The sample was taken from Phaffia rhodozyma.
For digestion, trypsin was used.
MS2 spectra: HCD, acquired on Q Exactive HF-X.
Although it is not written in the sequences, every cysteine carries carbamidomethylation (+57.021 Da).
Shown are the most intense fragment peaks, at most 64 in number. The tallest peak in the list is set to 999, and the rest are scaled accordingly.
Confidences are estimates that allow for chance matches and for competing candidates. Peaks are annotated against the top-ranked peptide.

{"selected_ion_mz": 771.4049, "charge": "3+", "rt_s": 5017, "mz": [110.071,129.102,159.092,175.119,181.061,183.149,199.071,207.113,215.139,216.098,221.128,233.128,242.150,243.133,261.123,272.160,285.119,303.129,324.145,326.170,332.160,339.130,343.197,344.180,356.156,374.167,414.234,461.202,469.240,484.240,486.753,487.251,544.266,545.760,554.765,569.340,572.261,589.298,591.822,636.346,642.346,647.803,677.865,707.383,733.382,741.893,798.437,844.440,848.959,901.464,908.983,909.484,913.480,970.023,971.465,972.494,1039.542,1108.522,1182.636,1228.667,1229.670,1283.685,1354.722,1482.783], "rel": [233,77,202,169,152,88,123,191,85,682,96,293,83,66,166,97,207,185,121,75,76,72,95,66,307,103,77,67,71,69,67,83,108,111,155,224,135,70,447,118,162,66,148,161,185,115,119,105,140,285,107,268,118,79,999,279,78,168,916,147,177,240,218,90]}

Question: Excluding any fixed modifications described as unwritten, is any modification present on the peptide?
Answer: No.

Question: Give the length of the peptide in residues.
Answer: Length: 22 residues.

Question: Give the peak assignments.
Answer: 175.119 y1 +R, 636.346 y5, 707.383 y6 +A, 844.440 y7 +H, 901.464 y8 +G, 972.494 y9 +A, 486.753 y9++, 1182.636 y11 +PI, 591.822 y11++, 1283.685 y12 +T, 642.346 y12++, 1354.722 y13 +A, 677.865 y13++, 1482.783 y14 +Q, 741.893 y14++, 798.437 y15++ +L, 848.959 y16++ +T, 913.480 y17++ +E, 970.023 y18++ +L, 216.098 b2 +SQ, 303.129 b3 +S, 374.167 b4 +A, 487.251 b5 +L, 733.382 y14-NH3++, 199.071 b2-NH3, 285.119 b3-H2O, 356.156 b4-H2O, 469.240 b5-H2O, 215.139 int TL, 242.150 int LQ, 243.133 int LE, 272.160 int SAL, 326.170 int LET-H2O, 343.197 int TLQ, 344.180 int LET, 414.234 int TLQA, 110.071 H immonium

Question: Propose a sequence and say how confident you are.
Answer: SQSALETLQATPIAGHAFTNVR
Conf.: 99%
Lower-ranked matches: none

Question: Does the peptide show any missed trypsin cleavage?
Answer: Zero missed sites.

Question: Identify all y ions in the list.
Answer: y1, y5, y6, y7, y8, y9, y11, y12, y13, y14, y15, y16, y17 and y18.

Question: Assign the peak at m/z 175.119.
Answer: You are looking at y1 at m/z 175.119, which corresponds to the last residue (R), charge 1+.